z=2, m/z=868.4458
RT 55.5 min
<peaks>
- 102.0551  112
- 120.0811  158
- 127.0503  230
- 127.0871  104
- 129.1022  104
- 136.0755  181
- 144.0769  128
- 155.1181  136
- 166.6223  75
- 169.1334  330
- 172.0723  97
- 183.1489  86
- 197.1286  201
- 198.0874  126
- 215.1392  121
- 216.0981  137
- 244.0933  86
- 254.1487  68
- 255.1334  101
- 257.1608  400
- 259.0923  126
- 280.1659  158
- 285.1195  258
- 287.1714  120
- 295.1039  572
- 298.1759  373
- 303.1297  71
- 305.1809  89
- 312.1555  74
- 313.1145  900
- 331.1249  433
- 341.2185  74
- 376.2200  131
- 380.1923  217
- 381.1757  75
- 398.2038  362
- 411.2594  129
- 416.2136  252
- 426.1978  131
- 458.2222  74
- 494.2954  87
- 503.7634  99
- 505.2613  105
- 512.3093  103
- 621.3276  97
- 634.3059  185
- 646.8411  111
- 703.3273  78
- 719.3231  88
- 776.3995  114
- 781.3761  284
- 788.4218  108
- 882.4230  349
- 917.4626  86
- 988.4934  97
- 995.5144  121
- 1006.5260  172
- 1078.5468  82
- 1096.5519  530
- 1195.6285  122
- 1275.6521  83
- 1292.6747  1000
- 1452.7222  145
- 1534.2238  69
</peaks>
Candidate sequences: {"EGGSIPVTLTFQ(+0.98)EATGK": 0.99}
Molecular formula: C76H122N18O28
Error: +5.4 ppm
Share of listed intensity explained: 59%
Protein match: Cytosolic non-specific dipeptidase (CNDP2, Q96KP4)
Protein positions: 414-430
Species: Homo sapiens
Observed mass: 1734.877 Da
Fragment ions: 102.06 (a1), 120.08 (F immonium), 129.10 (y1-H2O), 169.13 (PV-CO internal), 197.13 (PV internal), 215.14 (TL internal), 216.10 (a3), 244.09 (b3), 259.09 (Q(+0.98)E internal), 280.17 (SIP-H2O internal), 287.17 (y3-H2O), 298.18 (SIP internal), 303.13 (a4), 305.18 (y3), 313.11 (b4-H2O), 331.12 (b4), 376.22 (y4), 411.26 (IPVT internal), 426.20 (b5-H2O), 505.26 (y5), 512.31 (PVTLT internal), 634.31 (y6), 646.84 (y12 2+), 781.38 (y7), 882.42 (y8), 995.51 (y9), 1078.55 (y10-H2O), 1096.55 (y10), 1195.63 (y11), 1275.65 (y12-NH3), 1292.67 (y12)

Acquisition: Sample species: Homo sapiens. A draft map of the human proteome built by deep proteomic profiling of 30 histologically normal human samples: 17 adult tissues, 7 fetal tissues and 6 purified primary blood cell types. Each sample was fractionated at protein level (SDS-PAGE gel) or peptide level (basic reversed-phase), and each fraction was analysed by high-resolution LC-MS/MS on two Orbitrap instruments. The sample was digested using trypsin. The data were collected using HCD fragmentation.